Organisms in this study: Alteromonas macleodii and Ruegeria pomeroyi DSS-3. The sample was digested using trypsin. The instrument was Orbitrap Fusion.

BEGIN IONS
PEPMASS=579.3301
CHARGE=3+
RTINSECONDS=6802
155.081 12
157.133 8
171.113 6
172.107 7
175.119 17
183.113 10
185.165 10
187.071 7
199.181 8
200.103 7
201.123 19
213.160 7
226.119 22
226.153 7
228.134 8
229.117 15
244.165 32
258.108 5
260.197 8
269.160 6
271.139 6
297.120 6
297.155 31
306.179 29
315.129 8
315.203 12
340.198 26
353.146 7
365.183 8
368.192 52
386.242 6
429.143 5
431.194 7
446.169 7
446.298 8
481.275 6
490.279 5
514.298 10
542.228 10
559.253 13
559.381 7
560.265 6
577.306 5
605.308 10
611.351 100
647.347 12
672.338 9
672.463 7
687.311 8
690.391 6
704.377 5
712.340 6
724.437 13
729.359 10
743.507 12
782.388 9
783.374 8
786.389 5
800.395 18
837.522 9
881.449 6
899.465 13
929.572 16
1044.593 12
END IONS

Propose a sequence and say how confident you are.
QADMIIGAVLIPGAAAPK
Certainty: near certain
Not ruled out: none close

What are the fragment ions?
{"y2": 244.165, "y3": 315.203, "y4": 386.242, "y6": 514.298, "y7": 611.351, "y7^2": 306.179, "y8": 724.437, "y9": 837.522, "b2": 200.103, "b3": 315.129, "b4": 446.169, "b5": 559.253, "b6": 672.338, "b7": 729.359, "b8": 800.395, "b9": 899.465, "y2-H2O": 226.153, "b3-H2O": 297.120, "b4-NH3": 429.143, "b5-NH3": 542.228, "b7-NH3": 712.340, "b8-H2O": 782.388, "b8-NH3": 783.374, "b9-H2O": 881.449, "a2": 172.107, "int. PG": 155.081, "int. IG": 171.113, "int. VL-CO": 185.165, "int. AD": 187.071, "int. VL": 213.160, "int. PGA": 226.119, "int. GAV": 228.134, "int. GAAA": 271.139, "int. PGAA": 297.155, "int. PGAAA": 368.192, "int. ADMI": 431.194}